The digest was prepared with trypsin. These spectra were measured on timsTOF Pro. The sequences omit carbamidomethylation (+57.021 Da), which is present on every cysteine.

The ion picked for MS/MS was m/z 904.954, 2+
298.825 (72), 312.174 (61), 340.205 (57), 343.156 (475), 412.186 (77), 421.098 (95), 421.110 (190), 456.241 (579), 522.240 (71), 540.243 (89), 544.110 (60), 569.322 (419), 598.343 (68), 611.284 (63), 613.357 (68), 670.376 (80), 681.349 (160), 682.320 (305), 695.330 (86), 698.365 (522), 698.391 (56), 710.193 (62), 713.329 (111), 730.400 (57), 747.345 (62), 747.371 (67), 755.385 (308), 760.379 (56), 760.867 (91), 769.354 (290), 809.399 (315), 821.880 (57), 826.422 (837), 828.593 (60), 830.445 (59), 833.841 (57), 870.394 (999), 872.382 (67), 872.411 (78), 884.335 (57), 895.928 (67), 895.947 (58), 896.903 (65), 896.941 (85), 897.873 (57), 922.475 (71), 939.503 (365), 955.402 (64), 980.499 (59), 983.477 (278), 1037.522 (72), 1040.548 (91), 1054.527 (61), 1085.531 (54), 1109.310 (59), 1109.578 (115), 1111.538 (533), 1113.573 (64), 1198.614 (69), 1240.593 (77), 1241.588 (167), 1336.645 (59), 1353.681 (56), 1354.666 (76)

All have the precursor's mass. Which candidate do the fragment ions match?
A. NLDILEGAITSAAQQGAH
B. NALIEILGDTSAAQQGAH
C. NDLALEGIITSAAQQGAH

Pick A, NLDILEGAITSAAQQGAH. Ion matches (b and y): 20 for A, 9 for B and 13 for C.

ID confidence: firm, 99%
Annotation: y9 at 870.394, b8 at 826.422, b4 at 456.241, y12 at 1111.538, b6 at 698.365, b3 at 343.156, b5 at 569.322, b9 at 939.503, b8-NH3 at 809.399, b7 at 755.385, y7 at 682.320, y8 at 769.354, y10 at 983.477, b6-NH3 at 681.349, b11-H2O at 1109.578, b10 at 1040.548, y5 at 540.243, y4 at 412.186, y13 at 1240.593, b9-NH3 at 922.475, b12 at 1198.614, y6 at 611.284, y11 at 1054.527, y14-NH3 at 1336.645, p-H2O²⁺ at 895.947, y14 at 1353.681